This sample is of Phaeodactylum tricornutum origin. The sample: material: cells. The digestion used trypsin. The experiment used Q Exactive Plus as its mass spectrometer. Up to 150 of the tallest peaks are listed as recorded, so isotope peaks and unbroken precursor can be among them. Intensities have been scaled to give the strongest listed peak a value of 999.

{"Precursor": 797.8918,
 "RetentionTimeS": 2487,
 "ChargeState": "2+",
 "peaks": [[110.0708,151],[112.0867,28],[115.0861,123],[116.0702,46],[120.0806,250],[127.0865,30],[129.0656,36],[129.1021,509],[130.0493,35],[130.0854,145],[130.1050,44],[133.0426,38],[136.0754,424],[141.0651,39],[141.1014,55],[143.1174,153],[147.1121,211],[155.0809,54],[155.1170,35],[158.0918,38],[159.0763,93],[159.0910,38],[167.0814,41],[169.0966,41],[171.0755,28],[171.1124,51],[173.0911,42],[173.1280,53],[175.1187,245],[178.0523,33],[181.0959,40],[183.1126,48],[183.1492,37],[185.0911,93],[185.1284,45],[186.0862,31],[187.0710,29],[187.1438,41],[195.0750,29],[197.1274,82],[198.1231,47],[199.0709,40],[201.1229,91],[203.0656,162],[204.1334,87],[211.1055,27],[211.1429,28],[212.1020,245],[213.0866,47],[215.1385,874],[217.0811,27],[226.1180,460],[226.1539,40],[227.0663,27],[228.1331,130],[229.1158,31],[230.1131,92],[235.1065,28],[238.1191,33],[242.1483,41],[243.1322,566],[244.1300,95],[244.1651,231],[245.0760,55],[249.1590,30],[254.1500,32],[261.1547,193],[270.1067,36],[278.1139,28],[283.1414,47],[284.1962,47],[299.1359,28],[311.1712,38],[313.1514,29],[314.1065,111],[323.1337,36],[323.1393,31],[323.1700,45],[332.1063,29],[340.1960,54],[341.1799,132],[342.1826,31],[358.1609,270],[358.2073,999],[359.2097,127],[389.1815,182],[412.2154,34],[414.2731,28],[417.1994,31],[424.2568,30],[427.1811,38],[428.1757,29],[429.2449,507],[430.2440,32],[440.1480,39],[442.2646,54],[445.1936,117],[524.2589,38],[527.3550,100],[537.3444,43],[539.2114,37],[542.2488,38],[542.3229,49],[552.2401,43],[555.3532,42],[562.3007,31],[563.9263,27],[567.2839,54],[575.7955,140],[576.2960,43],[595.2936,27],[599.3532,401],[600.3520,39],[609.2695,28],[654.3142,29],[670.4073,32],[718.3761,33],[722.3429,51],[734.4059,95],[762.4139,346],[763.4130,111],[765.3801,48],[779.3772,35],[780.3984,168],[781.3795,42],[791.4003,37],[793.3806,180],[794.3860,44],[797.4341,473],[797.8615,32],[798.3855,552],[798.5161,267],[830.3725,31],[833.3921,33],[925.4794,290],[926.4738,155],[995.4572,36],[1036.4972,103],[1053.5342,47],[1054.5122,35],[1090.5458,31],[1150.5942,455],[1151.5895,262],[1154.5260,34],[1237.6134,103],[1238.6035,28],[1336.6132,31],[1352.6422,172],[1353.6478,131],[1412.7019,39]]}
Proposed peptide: LEDSPQYYGLAPNK
How sure: near certain
Modifications: none
Elemental formula: C72H107N17O24
Precursor mass error: +1.0 ppm
Explained intensity: 62%
Bonds covered: 12 of 13
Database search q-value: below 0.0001
Protein: glutamine--tRNA ligase (PTTT1_LOCUS11366, A0A8J9X1D8)
Species: Phaeodactylum tricornutum
Measured neutral mass: 1593.769 Da
Peak annotations: 129.1021 (y1-H2O) | 130.0854 (y1-NH3) | 130.1050 (y1-H2O iso1) | 136.0754 (immonium Y) | 141.1014 (internal AP-CO) | 143.1174 (internal GL-CO) | 147.1121 (y1) | 167.0814 (internal SP-H2O) | 169.0966 (internal AP) | 171.1124 (internal GL) | 185.0911 (internal SP) | 185.1284 (internal LA) | 198.1231 (internal PQ-CO) | 203.0656 (internal DS) | 212.1020 (internal PN) | 215.1385 (a2) | 217.0811 (internal ED-CO) | 226.1180 (internal PQ) | 227.0663 (internal ED-H2O) | 242.1483 (internal GLA) | 243.1322 (b2) | 244.1300 (y2-NH3) | 245.0760 (internal ED) | 261.1547 (y2) | 283.1414 (internal APN) | 313.1514 (internal SPQ) | 332.1063 (internal EDS) | 340.1960 (y3-H2O) | 341.1799 (y3-NH3) | 342.1826 (y3-NH3 iso1) | 358.1609 (b3) | 358.2073 (y3) | 359.2097 (y3 iso1) | 389.1815 (internal PQY) | 412.2154 (y4-NH3) | 417.1994 (a4) | 427.1811 (b4-H2O) | 428.1757 (internal DSPQ) | 429.2449 (y4) | 430.2440 (y4 iso1) | 445.1936 (b4) | 542.2488 (b5) | 542.3229 (y5) | 552.2401 (internal PQYY) | 567.2839 (y10-NH3^2) | 575.7955 (y10^2) | 576.2960 (y10^2 iso1) | 599.3532 (y6) | 600.3520 (y6 iso1) | 609.2695 (internal PQYYG) | 762.4139 (y7) | 763.4130 (y7 iso1) | 925.4794 (y8) | 1036.4972 (y9-NH3) | 1053.5342 (y9) | 1150.5942 (y10) | 1151.5895 (y10 iso1) | 1237.6134 (y11) | 1352.6422 (y12) | 1353.6478 (y12 iso1)